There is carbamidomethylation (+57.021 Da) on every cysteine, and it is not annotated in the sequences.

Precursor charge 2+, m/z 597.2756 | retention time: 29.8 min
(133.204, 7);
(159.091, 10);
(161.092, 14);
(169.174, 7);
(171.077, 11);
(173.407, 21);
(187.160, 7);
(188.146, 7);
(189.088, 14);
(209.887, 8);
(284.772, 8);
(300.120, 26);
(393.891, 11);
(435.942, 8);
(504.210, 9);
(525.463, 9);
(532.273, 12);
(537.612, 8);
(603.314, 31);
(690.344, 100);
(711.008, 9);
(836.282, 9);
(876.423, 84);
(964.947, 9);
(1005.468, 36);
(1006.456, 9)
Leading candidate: TSEWSADEIR, secure, 99%
Modified residues: none; Theoretical neutral mass: 1192.5360 Da; Precursor error: +0.5 ppm; Intensity explained: 72%; Backbone bonds with an ion: 5 of 9; Species: Ferrimicrobium acidiphilum; Observed mass: 1192.537 Da; Residues whose order the peaks leave open: T1-S2, D7-R10
Peak annotations:
mz,ion
159.091,immonium W
161.092,a2
171.077,b2-H2O
189.088,b2
300.120,b3-H2O
504.210,b4
532.273,y4
603.314,y5
690.344,y6
876.423,y7
1005.468,y8

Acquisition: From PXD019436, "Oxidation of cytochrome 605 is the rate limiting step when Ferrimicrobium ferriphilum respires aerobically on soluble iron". Organism: Ferrimicrobium acidiphilum DSM 19497. Sample conditions: strain: DSM 19497; material: cells. Digested with trypsin. Measured on Orbitrap Fusion (HCD).